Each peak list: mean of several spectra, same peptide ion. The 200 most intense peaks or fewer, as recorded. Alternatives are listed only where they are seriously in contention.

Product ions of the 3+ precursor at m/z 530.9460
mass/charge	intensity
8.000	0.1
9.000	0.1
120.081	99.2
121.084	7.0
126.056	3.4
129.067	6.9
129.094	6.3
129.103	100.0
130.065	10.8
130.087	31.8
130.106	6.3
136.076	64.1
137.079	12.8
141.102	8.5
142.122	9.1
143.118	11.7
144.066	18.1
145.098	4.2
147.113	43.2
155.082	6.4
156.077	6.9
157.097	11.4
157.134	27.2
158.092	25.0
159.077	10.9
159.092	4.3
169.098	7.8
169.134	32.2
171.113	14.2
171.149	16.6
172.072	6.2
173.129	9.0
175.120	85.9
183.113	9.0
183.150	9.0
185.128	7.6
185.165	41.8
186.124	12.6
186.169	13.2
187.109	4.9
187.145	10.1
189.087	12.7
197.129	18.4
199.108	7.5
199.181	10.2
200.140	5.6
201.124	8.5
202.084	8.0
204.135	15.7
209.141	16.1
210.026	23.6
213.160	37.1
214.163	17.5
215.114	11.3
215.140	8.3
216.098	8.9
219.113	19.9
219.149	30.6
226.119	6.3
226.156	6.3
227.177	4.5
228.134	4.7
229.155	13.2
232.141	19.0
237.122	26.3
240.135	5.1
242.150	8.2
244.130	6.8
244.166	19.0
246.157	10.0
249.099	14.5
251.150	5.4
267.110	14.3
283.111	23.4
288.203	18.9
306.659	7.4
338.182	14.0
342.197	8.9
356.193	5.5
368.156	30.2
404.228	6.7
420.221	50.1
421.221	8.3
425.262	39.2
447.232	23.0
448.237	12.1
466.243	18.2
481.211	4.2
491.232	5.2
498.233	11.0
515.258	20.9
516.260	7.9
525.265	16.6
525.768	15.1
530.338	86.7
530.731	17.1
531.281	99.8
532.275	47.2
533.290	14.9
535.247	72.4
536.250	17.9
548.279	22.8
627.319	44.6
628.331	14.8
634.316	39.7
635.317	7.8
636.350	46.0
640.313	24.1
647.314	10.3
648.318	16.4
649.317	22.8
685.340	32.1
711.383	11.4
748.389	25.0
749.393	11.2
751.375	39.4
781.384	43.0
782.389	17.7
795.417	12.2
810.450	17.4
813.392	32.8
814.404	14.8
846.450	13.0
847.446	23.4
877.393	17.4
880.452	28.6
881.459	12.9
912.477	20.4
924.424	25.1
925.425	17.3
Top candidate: GKSNQPVVFVDSTGR
Probability correct: 99%
PTMs: none; Elemental formula: C68H111N21O23; Calculated monoisotopic mass: 1589.8162 Da; Matched intensity: 25%; Cleavages seen: 10 of 14; Protein's organism: Escherichia coli; Residues the ladder does not order: G1-K2, S3-Q5, S12-T13
Explained peaks: 120.081 [imm(F)] | 175.120 [y1] | 535.247 [y5] | 420.221 [y4] | 781.384 [y7] | 634.316 [y6] | 880.452 [y8] | 158.092 [y1-NH3] | 515.258 [b5] | 232.141 [y2] | 536.250 [y5 isotope] | 782.389 [y7 isotope] | 810.450 [b8] | 525.265 [p-NH3+++] | 881.459 [y8 isotope] | 186.124 [b2] | 711.383 [b7] | 215.114 [y2-NH3] | 498.233 [b5-NH3] | 421.221 [y4 isotope] | 516.260 [b5 isotope] | 635.317 [y6 isotope] | 169.098 [b2-NH3] | 306.659 [b6++] | 121.084 [imm(F) isotope] | 356.193 [b7++]

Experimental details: Organism of origin: Escherichia coli. The fragments were produced by HCD.